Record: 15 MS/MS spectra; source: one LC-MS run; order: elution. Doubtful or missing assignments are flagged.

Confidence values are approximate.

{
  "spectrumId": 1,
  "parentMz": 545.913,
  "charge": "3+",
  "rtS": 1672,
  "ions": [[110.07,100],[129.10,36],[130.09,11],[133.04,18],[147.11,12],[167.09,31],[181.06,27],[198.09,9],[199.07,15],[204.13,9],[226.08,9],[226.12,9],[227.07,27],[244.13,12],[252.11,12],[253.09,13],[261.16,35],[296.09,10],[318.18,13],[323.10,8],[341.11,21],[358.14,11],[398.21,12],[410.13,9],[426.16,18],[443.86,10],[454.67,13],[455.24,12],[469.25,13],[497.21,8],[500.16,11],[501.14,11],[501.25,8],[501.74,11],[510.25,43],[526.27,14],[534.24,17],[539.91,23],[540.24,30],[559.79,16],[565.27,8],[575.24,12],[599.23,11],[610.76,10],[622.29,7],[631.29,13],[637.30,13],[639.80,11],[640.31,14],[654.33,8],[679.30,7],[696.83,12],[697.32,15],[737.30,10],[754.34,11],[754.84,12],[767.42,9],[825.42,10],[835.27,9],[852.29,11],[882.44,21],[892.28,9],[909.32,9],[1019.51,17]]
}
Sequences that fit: unknown

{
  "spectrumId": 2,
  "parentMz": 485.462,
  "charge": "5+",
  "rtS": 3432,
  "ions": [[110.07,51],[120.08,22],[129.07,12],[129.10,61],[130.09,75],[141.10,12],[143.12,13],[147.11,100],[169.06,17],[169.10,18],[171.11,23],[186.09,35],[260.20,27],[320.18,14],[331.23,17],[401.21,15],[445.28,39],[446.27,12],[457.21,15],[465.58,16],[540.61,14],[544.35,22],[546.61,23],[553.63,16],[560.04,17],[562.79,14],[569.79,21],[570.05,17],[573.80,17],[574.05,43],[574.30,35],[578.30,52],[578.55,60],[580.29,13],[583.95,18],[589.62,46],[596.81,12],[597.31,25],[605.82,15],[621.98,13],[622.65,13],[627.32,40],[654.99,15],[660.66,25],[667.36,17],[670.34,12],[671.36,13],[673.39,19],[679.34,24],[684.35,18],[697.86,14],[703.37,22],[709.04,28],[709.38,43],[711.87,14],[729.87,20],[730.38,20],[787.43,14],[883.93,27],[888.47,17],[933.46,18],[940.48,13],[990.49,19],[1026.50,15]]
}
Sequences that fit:
1) [+57.0215]-LGQDRPIKTFQGHTNEVNAIK (60%)
2) LGQD[+57.0215]RPIKTFQGHTNEVNAIK (10%)
The fragments leave the site open.
Fragment ions (top candidate):
147.11,y1
260.20,y2
331.23,y3
445.28,y4
544.35,y5
673.39,y6
787.43,y7
888.47,y8
605.82,y11++
679.34,y12++
729.87,y13++
171.11,b1
627.32,b5
671.36,b11++
940.48,b16++
129.10,y1-H2O
130.09,y1-NH3
596.81,y11-H2O++
597.31,y11-NH3++
670.34,y12-H2O++
143.12,a1
457.21,GQDR internal
110.07,imm. H
120.08,imm. F

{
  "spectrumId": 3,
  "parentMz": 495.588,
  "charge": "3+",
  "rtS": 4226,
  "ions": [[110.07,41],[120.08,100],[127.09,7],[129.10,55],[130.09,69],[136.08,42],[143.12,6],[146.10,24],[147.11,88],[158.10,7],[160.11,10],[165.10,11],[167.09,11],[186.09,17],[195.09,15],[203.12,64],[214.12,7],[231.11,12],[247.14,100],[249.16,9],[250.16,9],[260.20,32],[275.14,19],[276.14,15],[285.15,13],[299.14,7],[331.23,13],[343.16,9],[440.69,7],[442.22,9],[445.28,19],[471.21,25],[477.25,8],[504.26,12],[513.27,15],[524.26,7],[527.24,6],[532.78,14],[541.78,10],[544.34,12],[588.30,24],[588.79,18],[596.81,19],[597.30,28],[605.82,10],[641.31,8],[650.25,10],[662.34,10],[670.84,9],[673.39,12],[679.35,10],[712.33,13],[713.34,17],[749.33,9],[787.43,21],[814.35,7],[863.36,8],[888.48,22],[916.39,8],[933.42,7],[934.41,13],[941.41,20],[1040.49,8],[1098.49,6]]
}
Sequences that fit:
1) [+26.0157]-TFQGHTNEVNAIK (80%)
Fragment ions:
147.11,y1
260.20,y2
331.23,y3
445.28,y4
544.34,y5
673.39,y6
787.43,y7
888.48,y8
513.27,y9++
541.78,y10++
605.82,y11++
679.35,y12++
275.14,b2
299.14,b5++
941.41,b8
471.21,b8++
1040.49,b9
129.10,y1-H2O
130.09,y1-NH3
504.26,y9-H2O++
532.78,y10-H2O++
596.81,y11-H2O++
597.30,y11-NH3++
670.84,y12-NH3++
247.14,a2
167.09,GH-CO internal
186.09,QG internal
195.09,GH internal
214.12,VN internal
276.14,FQ internal
343.16,NEV internal
110.07,imm. H
120.08,imm. F

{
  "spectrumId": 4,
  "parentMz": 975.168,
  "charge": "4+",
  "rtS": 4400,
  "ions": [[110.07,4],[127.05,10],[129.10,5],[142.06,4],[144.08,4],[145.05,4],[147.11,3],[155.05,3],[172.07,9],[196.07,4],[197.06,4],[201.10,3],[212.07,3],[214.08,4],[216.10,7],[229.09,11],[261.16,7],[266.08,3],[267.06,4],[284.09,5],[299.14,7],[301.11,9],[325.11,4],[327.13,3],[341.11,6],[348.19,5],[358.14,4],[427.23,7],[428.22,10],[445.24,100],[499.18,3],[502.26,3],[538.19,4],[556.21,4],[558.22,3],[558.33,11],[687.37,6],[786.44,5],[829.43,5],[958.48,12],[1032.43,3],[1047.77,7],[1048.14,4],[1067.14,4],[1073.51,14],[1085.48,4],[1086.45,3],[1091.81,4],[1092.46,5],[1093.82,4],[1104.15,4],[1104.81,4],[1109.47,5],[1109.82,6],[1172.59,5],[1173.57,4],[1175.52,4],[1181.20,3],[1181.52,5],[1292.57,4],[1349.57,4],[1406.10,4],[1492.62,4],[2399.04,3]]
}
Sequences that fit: unidentified

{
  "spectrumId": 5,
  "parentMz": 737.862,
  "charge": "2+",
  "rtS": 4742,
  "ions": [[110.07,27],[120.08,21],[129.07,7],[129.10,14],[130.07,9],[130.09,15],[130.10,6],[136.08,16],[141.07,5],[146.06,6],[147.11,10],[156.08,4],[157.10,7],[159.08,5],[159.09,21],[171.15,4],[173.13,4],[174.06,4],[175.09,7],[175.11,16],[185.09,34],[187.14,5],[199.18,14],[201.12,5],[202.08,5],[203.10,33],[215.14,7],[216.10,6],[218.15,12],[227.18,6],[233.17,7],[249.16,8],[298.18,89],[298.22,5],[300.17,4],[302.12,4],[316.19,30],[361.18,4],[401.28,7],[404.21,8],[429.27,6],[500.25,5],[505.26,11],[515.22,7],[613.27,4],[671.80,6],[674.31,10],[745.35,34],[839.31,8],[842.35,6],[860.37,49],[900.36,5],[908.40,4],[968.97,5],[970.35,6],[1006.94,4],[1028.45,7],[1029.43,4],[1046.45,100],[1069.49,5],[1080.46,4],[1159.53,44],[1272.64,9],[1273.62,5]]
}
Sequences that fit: unidentified

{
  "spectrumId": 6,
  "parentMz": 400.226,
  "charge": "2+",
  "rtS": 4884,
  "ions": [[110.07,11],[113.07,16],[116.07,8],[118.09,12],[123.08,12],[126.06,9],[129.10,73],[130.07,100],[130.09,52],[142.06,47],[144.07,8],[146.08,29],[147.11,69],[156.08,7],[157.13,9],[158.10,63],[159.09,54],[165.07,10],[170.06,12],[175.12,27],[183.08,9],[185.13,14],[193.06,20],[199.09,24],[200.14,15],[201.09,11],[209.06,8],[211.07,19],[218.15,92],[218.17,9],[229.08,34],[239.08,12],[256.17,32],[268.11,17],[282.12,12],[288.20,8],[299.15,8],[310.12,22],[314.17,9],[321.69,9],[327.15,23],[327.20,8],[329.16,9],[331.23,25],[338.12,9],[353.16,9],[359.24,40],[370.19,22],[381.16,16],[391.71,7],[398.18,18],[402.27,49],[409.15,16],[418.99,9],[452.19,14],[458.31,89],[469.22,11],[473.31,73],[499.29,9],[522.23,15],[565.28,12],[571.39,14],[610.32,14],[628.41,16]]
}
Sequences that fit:
1) [+26.0157]-NWAAIAK (40%)
Fragment ions:
147.11,y1
218.15,y2
331.23,y3
402.27,y4
473.31,y5
327.15,b2
398.18,b3
469.22,b4
129.10,y1-H2O
130.09,y1-NH3
200.14,y2-H2O
321.69,y6-NH3++
310.12,b2-NH3
381.16,b3-NH3
452.19,b4-NH3
565.28,b5-NH3
113.07,a1
299.15,a2
391.71,precursor-NH3++
256.17,AAI internal
329.16,WAA internal
159.09,imm. W

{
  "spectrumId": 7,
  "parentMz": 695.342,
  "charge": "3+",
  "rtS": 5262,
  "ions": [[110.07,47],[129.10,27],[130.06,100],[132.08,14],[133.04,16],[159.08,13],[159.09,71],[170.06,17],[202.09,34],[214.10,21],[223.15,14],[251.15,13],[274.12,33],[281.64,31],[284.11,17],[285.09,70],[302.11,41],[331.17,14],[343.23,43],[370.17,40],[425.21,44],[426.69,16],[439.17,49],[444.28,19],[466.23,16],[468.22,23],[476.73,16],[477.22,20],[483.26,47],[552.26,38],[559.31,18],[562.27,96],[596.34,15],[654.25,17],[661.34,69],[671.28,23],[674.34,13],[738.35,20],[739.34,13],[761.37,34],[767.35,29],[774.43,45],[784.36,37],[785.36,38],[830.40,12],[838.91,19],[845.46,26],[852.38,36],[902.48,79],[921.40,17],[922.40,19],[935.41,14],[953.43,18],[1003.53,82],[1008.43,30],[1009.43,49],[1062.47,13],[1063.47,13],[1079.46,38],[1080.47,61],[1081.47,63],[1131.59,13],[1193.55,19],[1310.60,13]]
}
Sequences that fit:
1) [+42.0106]-C[+57.0215]VHIWNTQTGALVHSYR (80%)
Fragment ions:
425.21,y3
562.27,y4
281.64,y4++
661.34,y5
331.17,y5++
774.43,y6
845.46,y7
902.48,y8
1003.53,y9
1131.59,y10
302.11,b2
439.17,b3
552.26,b4
738.35,b5
852.38,b6
426.69,b6++
953.43,b7
477.22,b7++
1081.47,b8
1310.60,b11
830.40,b14++
284.11,b2-H2O
935.41,b7-H2O
468.22,b7-H2O++
1063.47,b8-H2O
274.12,a2
159.08,TG internal
223.15,HI-CO internal
251.15,HI internal
110.07,imm. H
133.04,imm. C(cam)
159.09,imm. W

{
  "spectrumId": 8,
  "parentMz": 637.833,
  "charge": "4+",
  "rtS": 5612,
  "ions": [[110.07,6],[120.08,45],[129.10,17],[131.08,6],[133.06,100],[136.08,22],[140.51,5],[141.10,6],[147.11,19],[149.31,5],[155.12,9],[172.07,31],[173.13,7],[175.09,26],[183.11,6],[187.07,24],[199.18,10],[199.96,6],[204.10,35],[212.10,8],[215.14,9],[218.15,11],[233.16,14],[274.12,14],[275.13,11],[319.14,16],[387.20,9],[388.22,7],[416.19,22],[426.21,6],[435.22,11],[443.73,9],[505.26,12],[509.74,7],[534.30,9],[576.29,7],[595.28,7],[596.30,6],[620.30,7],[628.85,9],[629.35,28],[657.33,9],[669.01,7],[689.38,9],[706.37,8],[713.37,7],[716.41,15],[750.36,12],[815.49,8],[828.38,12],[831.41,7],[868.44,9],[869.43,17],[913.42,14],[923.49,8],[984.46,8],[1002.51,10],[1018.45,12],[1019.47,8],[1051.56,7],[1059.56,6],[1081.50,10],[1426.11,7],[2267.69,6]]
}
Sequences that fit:
1) GNFILSAGVDKTTIIW[+3.9949]DAHTGEAK (40%)
Fragment ions:
147.11,y1
218.15,y2
505.26,y5
713.37,y7
828.38,y8
1018.45,y9
509.74,y9++
923.49,y17++
1002.51,y19++
706.37,y20+++
172.07,b2
319.14,b3
129.10,y1-H2O
110.07,imm. H
120.08,imm. F

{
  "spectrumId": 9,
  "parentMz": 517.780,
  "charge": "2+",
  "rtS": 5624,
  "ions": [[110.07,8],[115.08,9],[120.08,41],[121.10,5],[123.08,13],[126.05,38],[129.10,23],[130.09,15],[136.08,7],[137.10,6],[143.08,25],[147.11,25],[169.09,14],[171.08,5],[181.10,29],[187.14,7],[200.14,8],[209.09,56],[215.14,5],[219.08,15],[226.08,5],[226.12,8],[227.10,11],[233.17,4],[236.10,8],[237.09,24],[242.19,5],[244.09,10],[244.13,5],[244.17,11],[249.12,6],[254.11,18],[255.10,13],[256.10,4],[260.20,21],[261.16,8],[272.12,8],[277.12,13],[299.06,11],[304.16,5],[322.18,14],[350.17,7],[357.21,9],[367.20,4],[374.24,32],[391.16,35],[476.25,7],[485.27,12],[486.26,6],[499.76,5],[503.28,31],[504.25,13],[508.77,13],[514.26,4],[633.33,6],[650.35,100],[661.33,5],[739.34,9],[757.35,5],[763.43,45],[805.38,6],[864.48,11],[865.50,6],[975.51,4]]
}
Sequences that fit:
1) [+42.0106]-QTIFENLK (90%)
Fragment ions:
147.11,y1
260.20,y2
374.24,y3
503.28,y4
650.35,y5
763.43,y6
864.48,y7
171.08,b1
272.12,b2
129.10,y1-H2O
130.09,y1-NH3
242.19,y2-H2O
485.27,y4-H2O
633.33,y5-NH3
254.11,b2-H2O
255.10,b2-NH3
367.20,b3-H2O
514.26,b4-H2O
757.35,b6-H2O
143.08,a1
244.13,a2
357.21,a3
508.77,precursor-H2O++
187.14,TI-CO internal
215.14,TI internal
226.08,EN-H2O internal
233.17,IF-CO internal
244.09,EN internal
249.12,FE-CO internal
261.16,IF internal
277.12,FE internal
391.16,FEN internal
120.08,imm. F

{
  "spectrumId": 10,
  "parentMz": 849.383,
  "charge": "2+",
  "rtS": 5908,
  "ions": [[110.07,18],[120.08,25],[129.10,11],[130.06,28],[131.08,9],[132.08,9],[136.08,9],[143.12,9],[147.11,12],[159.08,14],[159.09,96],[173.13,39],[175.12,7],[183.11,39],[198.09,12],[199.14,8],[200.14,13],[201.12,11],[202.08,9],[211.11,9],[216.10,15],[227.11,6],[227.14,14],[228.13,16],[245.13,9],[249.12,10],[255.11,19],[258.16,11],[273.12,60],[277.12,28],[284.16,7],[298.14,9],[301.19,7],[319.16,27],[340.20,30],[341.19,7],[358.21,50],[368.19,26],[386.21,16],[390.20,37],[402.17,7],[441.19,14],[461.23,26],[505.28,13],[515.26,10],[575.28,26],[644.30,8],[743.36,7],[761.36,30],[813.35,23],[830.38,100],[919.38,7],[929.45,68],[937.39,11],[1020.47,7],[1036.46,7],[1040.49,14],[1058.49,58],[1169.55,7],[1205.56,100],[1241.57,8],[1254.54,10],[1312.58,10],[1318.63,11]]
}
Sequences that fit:
1) GTGGIFEVC[+57.0215]W[+15.9949]NAAGDK (70%)
Fragment ions:
147.11,y1
319.16,y3
390.20,y4
461.23,y5
575.28,y6
937.39,y8
1036.46,y9
1312.58,y11
159.08,b2
216.10,b3
273.12,b4
386.21,b5
129.10,y1-H2O
919.38,y8-H2O
198.09,b3-H2O
255.11,b4-H2O
368.19,b5-H2O
515.26,b6-H2O
644.30,b7-H2O
131.08,a2
245.13,a4
358.21,a5
228.13,GGI internal
120.08,imm. F
159.09,imm. W

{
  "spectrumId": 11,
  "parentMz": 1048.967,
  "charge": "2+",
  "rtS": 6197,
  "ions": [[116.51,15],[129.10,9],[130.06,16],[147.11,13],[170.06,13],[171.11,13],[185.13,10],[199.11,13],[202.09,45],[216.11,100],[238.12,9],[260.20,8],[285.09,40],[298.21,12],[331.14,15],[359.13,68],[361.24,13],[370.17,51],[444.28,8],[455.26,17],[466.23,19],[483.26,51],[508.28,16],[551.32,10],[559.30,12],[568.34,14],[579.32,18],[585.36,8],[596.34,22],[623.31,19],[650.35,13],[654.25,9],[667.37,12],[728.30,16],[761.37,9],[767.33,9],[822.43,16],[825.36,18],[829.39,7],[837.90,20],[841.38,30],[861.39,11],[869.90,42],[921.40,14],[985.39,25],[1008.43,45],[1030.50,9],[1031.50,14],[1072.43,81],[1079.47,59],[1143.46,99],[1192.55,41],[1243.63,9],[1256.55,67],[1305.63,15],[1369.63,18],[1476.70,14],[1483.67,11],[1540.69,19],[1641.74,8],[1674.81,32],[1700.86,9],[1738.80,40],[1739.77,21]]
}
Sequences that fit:
1) [+57.0215]-WDPTGNLLASC[+57.0215]SDDM[+15.9949]TLK (65%)
2) WD[+57.0215]PTGNLLASC[+57.0215]SDDM[+15.9949]TLK (10%)
The fragments leave the site open.
Fragment ions (top candidate):
147.11,y1
260.20,y2
361.24,y3
508.28,y4
623.31,y5
825.36,y7
985.39,y8
1072.43,y9
1143.46,y10
1256.55,y11
1369.63,y12
1483.67,y13
1540.69,y14
1641.74,y15
1738.80,y16
869.90,y16++
359.13,b2
728.30,b6
841.38,b7
129.10,y1-H2O
444.28,y4-CH4SO
761.37,y7-CH4SO
921.40,y8-CH4SO
1008.43,y9-CH4SO
1079.47,y10-CH4SO
1192.55,y11-CH4SO
1305.63,y12-CH4SO
1476.70,y14-CH4SO
1674.81,y16-CH4SO
837.90,y16-CH4SO++
861.39,y16-NH3++
216.11,a1
331.14,a2
171.11,PT-CO internal
185.13,LA internal
199.11,PT internal
298.21,LLA internal
370.17,PTGN internal
483.26,PTGNL internal
596.34,PTGNLL internal

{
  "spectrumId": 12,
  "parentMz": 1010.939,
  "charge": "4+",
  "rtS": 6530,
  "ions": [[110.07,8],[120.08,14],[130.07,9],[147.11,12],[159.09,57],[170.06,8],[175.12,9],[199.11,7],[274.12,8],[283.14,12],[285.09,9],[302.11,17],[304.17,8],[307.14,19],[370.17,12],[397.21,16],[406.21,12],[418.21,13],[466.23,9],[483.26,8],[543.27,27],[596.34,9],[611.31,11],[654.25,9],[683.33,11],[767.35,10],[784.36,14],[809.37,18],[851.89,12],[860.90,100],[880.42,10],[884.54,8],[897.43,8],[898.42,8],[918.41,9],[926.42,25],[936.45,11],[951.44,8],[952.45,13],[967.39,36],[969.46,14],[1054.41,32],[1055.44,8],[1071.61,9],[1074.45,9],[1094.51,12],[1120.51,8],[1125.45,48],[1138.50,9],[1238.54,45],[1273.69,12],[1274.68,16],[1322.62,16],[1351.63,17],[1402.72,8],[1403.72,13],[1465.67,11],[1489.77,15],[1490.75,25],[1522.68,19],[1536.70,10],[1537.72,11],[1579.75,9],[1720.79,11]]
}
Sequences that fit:
1) [+26.0157]-QQFPFHSAPALDVDWQSNNTFASC[+57.0215]STDM[+15.9949]C[+57.0215]IHVC[+57.0215]K (35%)
Fragment ions:
147.11,y1
307.14,y2
406.21,y3
543.27,y4
1074.45,y18++
283.14,b2
898.42,b7
969.46,b8
683.33,b12++
1579.75,b14
880.42,b7-H2O
951.44,b8-H2O
1120.51,b10-NH3
397.21,PALD internal
611.31,PALDVD internal
110.07,imm. H
120.08,imm. F
159.09,imm. W

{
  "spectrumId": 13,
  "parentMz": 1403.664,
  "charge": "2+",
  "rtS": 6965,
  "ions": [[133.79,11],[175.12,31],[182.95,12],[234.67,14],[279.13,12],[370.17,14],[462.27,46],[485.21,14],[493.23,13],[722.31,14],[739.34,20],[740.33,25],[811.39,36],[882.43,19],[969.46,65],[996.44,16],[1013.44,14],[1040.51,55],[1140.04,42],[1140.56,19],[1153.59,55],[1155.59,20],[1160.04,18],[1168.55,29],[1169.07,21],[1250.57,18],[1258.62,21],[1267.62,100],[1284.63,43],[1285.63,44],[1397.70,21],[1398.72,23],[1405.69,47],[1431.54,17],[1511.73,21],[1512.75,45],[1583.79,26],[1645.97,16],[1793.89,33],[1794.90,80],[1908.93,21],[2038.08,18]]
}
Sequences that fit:
1) WSPTGPGTNNPNAN[+0.9840]LMLASASFDSTVR (60%)
2) WSPTGPGTNN[+0.9840]PNANLMLASASFDSTVR (30%)
The fragments leave the site open.
Fragment ions (top candidate):
175.12,y1
462.27,y4
811.39,y7
882.43,y8
969.46,y9
1040.51,y10
1153.59,y11
1284.63,y12
1397.70,y13
1512.75,y14
1583.79,y15
1794.90,y17
1908.93,y18
1267.62,y12-NH3
370.17,PGTN internal
1285.63,y12 isotope
1398.72,y13 isotope

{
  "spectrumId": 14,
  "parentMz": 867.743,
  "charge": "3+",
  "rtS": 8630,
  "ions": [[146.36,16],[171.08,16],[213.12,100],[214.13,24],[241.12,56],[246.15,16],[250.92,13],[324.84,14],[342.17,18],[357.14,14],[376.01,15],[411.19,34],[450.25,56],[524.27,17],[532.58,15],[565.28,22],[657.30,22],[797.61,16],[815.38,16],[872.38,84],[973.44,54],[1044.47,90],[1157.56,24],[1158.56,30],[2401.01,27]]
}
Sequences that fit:
1) [+26.0157]-DVTSLDWNSEGTLLATGSYDGFAR (40%)
Fragment ions:
246.15,y2
450.25,y4
565.28,y5
815.38,y7
872.38,y8
973.44,y9
1157.56,y11
241.12,b2
342.17,b3
657.30,b6
1044.47,b9
411.19,b4-H2O
524.27,b5-H2O
213.12,a2
214.13,a2 isotope
1158.56,y11 isotope

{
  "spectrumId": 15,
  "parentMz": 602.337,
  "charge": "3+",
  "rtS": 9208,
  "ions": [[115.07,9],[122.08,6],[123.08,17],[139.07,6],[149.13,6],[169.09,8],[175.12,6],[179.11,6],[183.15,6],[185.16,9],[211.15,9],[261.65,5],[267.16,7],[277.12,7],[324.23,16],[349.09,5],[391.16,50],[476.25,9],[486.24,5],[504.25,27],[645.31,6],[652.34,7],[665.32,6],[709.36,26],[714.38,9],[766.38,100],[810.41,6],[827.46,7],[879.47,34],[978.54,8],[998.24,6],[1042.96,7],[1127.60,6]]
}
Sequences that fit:
1) [+42.0106]-SFNIPLLVLGGGGYTVR (85%)
Fragment ions:
175.12,y1
652.34,y6
709.36,y7
766.38,y8
879.47,y9
978.54,y10
277.12,b2
391.16,b3
504.25,b4
714.38,b6
827.46,b7
486.24,b4-H2O
476.25,a4
324.23,IPL internal

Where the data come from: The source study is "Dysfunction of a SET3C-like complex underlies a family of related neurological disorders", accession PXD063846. The sample was taken from Mus musculus. Protein cleavage by trypsin. MS/MS fragmentation: HCD.